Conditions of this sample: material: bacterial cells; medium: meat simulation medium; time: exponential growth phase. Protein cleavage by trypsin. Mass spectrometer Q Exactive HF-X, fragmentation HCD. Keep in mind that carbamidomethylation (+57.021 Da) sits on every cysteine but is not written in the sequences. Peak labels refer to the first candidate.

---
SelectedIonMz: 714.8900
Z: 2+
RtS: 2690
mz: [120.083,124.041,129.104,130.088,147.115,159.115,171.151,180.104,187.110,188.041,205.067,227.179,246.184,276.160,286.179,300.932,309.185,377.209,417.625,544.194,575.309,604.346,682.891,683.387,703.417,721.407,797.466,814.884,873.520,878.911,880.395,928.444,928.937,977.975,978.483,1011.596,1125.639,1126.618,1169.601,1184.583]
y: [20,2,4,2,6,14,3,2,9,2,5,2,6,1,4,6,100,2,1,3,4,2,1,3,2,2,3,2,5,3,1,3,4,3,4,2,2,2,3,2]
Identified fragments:
ion	m/z
y_1-H2O	129.104
y_1-NH3	130.088
y_1	147.115
b_2	205.067
y_2	246.184
y_11-NH3++	604.346
parent-CH4SO++	682.891
y_7	797.466
y_9	1011.596
y_10	1125.639
Assignment: GM[Oxidation]VNTISHLVDVK
Est. probability: 0.90
Modifications: oxidation on M2
Elemental formula: C61H105N17O20S
Theoretical neutral mass: 1427.7443 Da
Precursor error: +14.8 ppm
Intensity explained: 13%
Bonds covered: 6 of 12
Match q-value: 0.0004
Protein match: Large ribosomal subunit protein uL30 (rpmD, A0A2R7ZU34)
Protein positions: 45-57
Measured neutral mass: 1427.765 Da
Order not shown by the fragments: G1-M2, T5-I6, S7-D11